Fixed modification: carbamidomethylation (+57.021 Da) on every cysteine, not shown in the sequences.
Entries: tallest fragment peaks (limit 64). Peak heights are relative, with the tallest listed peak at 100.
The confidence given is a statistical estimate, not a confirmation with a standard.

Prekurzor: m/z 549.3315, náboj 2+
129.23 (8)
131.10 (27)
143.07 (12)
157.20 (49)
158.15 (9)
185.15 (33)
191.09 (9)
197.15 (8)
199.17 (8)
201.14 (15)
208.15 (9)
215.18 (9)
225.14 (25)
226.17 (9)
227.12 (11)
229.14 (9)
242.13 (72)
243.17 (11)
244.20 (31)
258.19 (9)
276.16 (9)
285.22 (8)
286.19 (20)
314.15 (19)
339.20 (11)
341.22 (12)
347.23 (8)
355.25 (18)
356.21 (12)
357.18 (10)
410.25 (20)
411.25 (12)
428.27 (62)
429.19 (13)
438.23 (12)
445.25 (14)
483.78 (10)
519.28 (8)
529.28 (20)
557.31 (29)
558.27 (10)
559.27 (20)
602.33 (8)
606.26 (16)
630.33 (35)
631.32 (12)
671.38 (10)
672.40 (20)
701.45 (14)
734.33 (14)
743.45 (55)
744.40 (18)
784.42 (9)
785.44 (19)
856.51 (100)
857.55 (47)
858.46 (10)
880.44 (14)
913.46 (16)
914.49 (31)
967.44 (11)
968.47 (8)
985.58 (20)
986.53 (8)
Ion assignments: 244.20 is y2 | 428.27 is y4 | 529.28 is y5 | 630.33 is y6 | 743.45 is y7 | 856.51 is y8 | 242.13 is b2 | 355.25 is b3 | 227.12 is y2-NH3 | 314.15 is y3-NH3 | 410.25 is y4-H2O | 225.14 is b2-NH3 | 429.19 is y4 iso1 | 631.32 is y6 iso1 | 744.40 is y7 iso1 | 857.55 is y8 iso1
Candidate: LQLLTTPSPK (0.99)
PTMs: none
Chemical formula: C50H88N12O15
Monoisotopic mass: 1096.6492 Da
Explained intensity: 46%
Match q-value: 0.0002
Stretches of unproven order: L1-Q2, P7-S8, P9-K10

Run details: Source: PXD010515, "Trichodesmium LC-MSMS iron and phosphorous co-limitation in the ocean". Sample: Trichodesmium erythraeum IMS101. Digestion of the proteins employed trypsin. Recorded on Orbitrap Fusion. Fragment m/z values are accurate only to about 0.5.